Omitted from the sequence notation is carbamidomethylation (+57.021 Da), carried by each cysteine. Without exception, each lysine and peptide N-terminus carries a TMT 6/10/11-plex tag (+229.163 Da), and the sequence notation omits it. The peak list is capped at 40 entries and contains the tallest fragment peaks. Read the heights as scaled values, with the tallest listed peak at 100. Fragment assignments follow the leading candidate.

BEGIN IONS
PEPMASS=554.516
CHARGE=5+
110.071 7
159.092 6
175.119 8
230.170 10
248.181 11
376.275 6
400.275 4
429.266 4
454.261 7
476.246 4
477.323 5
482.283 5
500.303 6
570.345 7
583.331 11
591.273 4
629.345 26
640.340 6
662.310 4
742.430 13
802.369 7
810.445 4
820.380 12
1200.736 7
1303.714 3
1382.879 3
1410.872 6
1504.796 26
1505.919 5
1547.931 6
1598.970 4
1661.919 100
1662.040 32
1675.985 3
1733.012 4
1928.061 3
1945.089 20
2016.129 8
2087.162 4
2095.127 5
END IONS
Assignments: 175.119: y1 | 482.283: y4 | 583.331: y5 | 1200.736: b7 | 1410.872: b9 | 1547.931: b10 | 1675.985: b11 | 1733.012: b12 | 1945.089: b14 | 2016.129: b15 | 2087.162: b16 | 1928.061: b14-NH3 | 1382.879: a9 | 110.071: imm. H | 230.170: tag ion
Proposed peptide: ANVSIEKPIHQGPDAAVTGHIR (near certain, 98%)
Mods: only the fixed ones; Molecular formula: C116[13C]8H204N34[15N]2O35; Share of listed intensity explained: 25%; Bond coverage: 11 of 21; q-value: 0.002; Organism: Homo sapiens; Neutral mass: 2767.544 Da

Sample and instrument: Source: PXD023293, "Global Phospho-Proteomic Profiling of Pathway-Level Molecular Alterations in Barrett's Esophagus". Biological source: Homo sapiens. Conditions of this sample: material: esophageal biopsy; multiplexed: Barrett's esophagus, paired adjacent normal and non-Barrett's control biopsies. Proteins were proteolysed with trypsin. Analysis was carried out on Q Exactive HF-X. Multiply charged fragments may be listed at their singly charged m/z, since the data were charge-deconvoluted.